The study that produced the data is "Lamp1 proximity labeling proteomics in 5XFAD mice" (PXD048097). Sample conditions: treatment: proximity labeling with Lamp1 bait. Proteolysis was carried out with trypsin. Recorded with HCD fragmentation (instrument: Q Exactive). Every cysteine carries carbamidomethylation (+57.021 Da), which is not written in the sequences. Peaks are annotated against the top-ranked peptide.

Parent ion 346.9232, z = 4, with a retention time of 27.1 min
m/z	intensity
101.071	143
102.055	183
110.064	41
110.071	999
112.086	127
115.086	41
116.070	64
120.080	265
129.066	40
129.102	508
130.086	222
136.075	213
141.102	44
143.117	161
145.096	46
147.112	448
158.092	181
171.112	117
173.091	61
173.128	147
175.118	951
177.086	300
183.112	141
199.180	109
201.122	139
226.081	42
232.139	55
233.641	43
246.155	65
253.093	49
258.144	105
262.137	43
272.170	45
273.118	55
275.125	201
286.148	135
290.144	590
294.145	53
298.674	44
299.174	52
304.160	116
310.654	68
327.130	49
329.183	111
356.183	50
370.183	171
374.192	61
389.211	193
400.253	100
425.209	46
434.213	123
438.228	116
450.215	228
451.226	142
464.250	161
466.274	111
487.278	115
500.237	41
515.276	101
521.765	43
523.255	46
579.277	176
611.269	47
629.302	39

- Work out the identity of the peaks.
  175.12 (y1 +R), 290.14 (y2 +D), 389.21 (y3 +V), 275.13 (b2 +HH), 374.19 (b3 +V), 487.28 (b4 +L), 370.18 (b6^2 +HD), 434.21 (b7^2 +Q), 158.09 (y1-NH3), 273.12 (y2-NH3), 500.24 (y4-H2O), 356.18 (b3-H2O), 425.21 (b7-H2O^2), 101.07 (Imm-Q), 102.06 (Imm-E), 110.07 (Imm-H), 112.09 (Imm-R-NH3)

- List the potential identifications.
  HHVLHDQEVDR
Confidence: 99%

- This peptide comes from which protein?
  2-oxoglutarate dehydrogenase-like, mitochondrial (Ogdhl, E9Q7L0), residues 693 to 703.

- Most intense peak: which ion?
  m/z 110.071 is assigned as Imm-H, that is, the immonium ion of histidine.

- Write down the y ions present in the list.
  y1, y2 and y3.

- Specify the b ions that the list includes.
  b2, b3, b4, b6 and b7.